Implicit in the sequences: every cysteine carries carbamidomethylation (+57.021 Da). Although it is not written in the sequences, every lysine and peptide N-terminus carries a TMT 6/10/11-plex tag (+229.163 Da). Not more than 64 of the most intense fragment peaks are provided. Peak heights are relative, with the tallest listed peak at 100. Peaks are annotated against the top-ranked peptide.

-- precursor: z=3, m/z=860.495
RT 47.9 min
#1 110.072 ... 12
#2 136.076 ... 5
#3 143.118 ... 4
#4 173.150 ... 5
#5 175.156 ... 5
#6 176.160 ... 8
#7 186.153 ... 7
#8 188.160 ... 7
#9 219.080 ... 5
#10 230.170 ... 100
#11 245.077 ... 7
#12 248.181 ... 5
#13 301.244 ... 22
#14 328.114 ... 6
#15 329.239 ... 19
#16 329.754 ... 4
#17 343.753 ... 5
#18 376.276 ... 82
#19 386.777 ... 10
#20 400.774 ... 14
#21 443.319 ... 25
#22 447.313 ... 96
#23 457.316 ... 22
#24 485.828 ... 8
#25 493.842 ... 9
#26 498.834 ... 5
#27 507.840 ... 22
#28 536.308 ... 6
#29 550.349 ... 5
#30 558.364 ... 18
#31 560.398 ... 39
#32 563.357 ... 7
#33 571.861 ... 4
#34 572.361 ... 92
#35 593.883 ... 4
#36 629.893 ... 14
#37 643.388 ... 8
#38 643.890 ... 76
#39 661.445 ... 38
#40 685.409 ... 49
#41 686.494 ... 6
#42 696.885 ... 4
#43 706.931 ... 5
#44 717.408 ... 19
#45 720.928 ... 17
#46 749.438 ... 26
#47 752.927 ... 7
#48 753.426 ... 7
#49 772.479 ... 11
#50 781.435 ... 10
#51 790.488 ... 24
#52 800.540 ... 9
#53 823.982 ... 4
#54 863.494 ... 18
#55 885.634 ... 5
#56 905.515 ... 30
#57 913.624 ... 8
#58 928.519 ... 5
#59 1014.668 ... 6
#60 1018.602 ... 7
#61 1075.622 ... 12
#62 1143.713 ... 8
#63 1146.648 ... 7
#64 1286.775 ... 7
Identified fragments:
- tag ion, 230.170
- y_2, 447.313
- b_6^2, 572.361
- y_1, 376.276
- b_7^2, 643.890
- y_3, 560.398
- y_4, 661.445
- y_6, 905.515
- y_5, 790.488
- b_5^2, 507.840
- b_4^2, 457.316
- a_1, 301.244
- b_8^2, 717.408
- b_1, 329.239
- b_3^2, 400.774
- y_8, 1075.622
- y_5-18, 772.479
- b_10^2, 781.435
- b_3, 800.540
- b_6, 1143.713
- b_4, 913.624
- b_9^2 13C, 753.426
- y_9, 1146.648
- b_7, 1286.775
- b_6-18^2, 563.357
- internal DE, 245.077
- b_9^2, 752.927
- y_7, 1018.602
- b_5, 1014.668
- b_2, 686.494
- internal M[+15.9949]A, 219.080
- b_2^2, 343.753
- b_5-18^2, 498.834
- a_4, 885.634
Candidate: VKNLTEE[+14.0157]M[+15.9949]AGLDETIAK - 0.90
Modifications: methylation on E7 and oxidation on M8
Calculated monoisotopic mass: 2578.4496 Da
Share of listed intensity explained: 73%
Measured neutral mass: 2578.463 Da
Order taken from the database: none

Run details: The sample under study is from Mus musculus. Recorded for this sample: strain: C57BL/6 background; material: tibialis anterior muscle; health: mixed: healthy and Duchenne muscular dystrophy models; time: 16 weeks of age; multiplexed genotypes: wild type, mdx, mdx52 (3 mice each); fraction: IEF fraction 66. Proteins were subjected to digestion with trypsin. Which instrument and fragmentation? Q Exactive and HCD.